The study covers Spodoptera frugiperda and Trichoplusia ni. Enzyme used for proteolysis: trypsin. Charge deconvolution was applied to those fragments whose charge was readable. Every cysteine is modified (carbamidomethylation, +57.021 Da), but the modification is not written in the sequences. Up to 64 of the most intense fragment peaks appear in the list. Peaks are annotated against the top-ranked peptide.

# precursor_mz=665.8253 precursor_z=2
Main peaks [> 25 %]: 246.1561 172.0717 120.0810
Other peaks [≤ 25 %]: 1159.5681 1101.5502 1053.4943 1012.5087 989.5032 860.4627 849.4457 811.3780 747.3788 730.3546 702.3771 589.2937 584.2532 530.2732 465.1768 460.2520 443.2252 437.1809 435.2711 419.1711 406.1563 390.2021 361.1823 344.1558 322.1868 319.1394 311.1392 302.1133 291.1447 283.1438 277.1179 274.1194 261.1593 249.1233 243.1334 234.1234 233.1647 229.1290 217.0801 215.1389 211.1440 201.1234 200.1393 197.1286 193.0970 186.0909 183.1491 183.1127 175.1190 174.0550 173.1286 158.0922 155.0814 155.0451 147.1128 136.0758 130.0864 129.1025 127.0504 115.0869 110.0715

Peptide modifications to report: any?
Yes, namely deamidation on N9.

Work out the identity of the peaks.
{"120.0810": "imm(F)", "136.0758": "imm(Y)", "155.0451": "b2-NH3", "158.0922": "y1-NH3", "172.0717": "b2", "175.1190": "y1", "215.1389": "int IE-CO", "229.1290": "y2-NH3", "233.1647": "int FI-CO", "243.1334": "int IE", "246.1561": "y2", "261.1593": "int FI", "283.1438": "int FY-CO", "291.1447": "a3", "302.1133": "b3-NH3", "311.1392": "int FY", "319.1394": "b3", "344.1558": "y3-NH3", "361.1823": "y3", "390.2021": "int FIE", "443.2252": "y4-NH3", "460.2520": "y4", "465.1768": "b4-NH3", "589.2937": "y5", "702.3771": "y6", "849.4457": "y7", "1012.5087": "y8", "1159.5681": "y9"}

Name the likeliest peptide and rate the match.
GNFYFIEVN[Deamidated]AR
Chance of being right: 99%